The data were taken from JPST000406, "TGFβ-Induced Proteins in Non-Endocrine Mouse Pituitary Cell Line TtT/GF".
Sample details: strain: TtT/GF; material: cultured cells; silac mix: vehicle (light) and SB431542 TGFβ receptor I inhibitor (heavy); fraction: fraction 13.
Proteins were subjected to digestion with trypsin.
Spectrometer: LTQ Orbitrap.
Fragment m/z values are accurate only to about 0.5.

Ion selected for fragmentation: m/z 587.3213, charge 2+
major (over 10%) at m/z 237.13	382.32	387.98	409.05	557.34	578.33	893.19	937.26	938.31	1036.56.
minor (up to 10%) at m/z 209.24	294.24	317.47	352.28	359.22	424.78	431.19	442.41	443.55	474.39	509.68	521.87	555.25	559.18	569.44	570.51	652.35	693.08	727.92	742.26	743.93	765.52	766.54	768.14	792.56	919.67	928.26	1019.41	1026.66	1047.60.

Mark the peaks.
y4 at 382.32, y7 +GNV at 652.35, y8 +L at 765.52, y10 +GD at 937.26, y11 +V at 1036.56, b2 +HV at 237.13, b3 +G at 294.24, b4 +D at 409.05, b8 at 792.56, b9 +T at 893.19, y11-NH3 at 1019.41, a2 at 209.24, y10 13C at 938.31

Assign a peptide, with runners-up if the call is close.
{"HVGDLGNVTAGK[Label:13C(6)]": "very high, 99%"}

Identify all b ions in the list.
b2, b3, b4, b8 and b9.

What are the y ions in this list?
y4, y7, y8, y10 and y11.